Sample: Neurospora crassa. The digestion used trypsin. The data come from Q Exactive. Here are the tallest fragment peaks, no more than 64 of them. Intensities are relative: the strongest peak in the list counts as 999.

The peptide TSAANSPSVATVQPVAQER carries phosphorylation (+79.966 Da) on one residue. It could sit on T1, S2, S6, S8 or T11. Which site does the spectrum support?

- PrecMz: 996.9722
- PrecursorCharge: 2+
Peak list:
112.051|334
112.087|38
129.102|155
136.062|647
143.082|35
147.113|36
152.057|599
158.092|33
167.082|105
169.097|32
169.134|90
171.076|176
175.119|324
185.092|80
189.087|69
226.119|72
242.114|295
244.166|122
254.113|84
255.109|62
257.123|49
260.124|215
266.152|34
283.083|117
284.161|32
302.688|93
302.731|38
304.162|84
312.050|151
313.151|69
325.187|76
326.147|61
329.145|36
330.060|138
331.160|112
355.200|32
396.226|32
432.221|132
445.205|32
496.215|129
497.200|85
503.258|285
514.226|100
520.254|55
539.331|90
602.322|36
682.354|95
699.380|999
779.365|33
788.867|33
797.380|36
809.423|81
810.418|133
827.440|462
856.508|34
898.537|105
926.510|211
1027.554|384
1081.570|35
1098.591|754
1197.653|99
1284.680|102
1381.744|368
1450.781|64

S6, not S8, is consistent with y12 at 1284.680 and y13 at 1381.744. With the modification on S6 there is a fit to b2 at 189.087, b3 at 260.124 and b4 at 331.160; with it on S2 there is not. When tested against b2 at 189.087, b3 at 260.124 and b4 at 331.160, the placement at S6 holds and the placement at T1 does not. So it is S6: TSAANS[Phospho]PSVATVQPVAQER.

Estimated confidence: secure, 99%
Fragment assignments: 175.119 [y1] | 304.162 [y2] | 432.221 [y3] | 503.258 [y4] | 602.322 [y5] | 699.380 [y6] | 827.440 [y7] | 926.510 [y8] | 1027.554 [y9] | 1098.591 [y10] | 1197.653 [y11] | 1284.680 [y12] | 1381.744 [y13] | 189.087 [b2] | 260.124 [b3] | 331.160 [b4] | 445.205 [b5] | 158.092 [y1-NH3] | 682.354 [y6-NH3] | 809.423 [y7-H2O] | 810.418 [y7-NH3] | 1081.570 [y10-NH3] | 171.076 [b2-H2O] | 242.114 [b3-H2O] | 313.151 [b4-H2O] | 514.226 [b6-H3PO4] | 797.380 [b9-H3PO4] | 143.082 [internal AA] | 167.082 [internal PS-H2O] | 185.092 [internal PS] | 226.119 [internal QP] | 257.123 [internal AAN] | 266.152 [internal PSV-H2O] | 284.161 [internal PSV] | 325.187 [internal VQP] | 329.145 [internal AQE] | 355.200 [internal PSVA] | 396.226 [internal QPVA] | 112.087 [imm. R-NH3]